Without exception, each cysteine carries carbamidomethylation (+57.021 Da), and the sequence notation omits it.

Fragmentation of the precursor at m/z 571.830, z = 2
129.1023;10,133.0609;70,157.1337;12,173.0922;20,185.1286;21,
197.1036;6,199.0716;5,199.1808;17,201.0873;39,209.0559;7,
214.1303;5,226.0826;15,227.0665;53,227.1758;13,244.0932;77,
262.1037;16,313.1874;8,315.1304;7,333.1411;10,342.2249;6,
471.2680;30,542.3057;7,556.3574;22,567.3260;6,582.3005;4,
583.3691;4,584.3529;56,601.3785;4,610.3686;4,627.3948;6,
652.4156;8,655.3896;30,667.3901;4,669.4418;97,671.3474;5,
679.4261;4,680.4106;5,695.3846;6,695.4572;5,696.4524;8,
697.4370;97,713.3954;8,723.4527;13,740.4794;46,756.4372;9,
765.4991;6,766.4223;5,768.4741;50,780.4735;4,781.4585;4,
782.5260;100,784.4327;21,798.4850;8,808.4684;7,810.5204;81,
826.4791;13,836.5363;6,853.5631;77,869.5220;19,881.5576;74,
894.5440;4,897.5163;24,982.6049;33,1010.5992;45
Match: GRKEIILAEN
Chance of being right: 99%
PTMs: none
Molecular formula: C49H87N15O16
Termini: one end was not made by the enzyme
Order not fixed by the main ion series: G1-R2
Fragment matches:
133.06: y1
157.13: internal LA-CO
173.09: internal AE-CO
185.13: internal LA
197.10: b2-NH3
199.18: internal II-CO
201.09: internal AE
214.13: b2
227.18: internal II
244.09: y2-H2O
262.10: y2
315.13: y3-H2O
333.14: y3
342.22: b3
471.27: b4
556.36: a5
567.33: b5-NH3
584.35: b5
669.44: a6
679.43: b6-H2O
680.41: b6-NH3
697.44: b6
782.53: a7
810.52: b7
853.56: a8
881.56: b8
982.60: a9
1010.60: b9

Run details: Biological source: Caenorhabditis elegans. Meiotic nuclei isolated from young adults; anti-HA immunoprecipitation of SYP-4::HA, SDS-PAGE, in-gel trypsin or chymotrypsin digestion; nanoLC C18 (HSS T3) coupled to Orbitrap Fusion Lumos, positive mode, data-dependent MS/MS; Mascot search with phospho (STY). Sample details: strain: syp-4::ha(ie29); gfp::cosa-1(meIs8); genotype: HA-tagged SYP-4, GFP-tagged COSA-1; material: meiotic nuclei from germline; time: young adult (48 hours after L1); medium: peptone-enriched nematode growth medium with E. coli OP50; treatment: bait: anti-HA antibody (SYP-4::HA); extract: anti-HA immunoprecipitation, in-gel digestion. The protease here was chymotrypsin.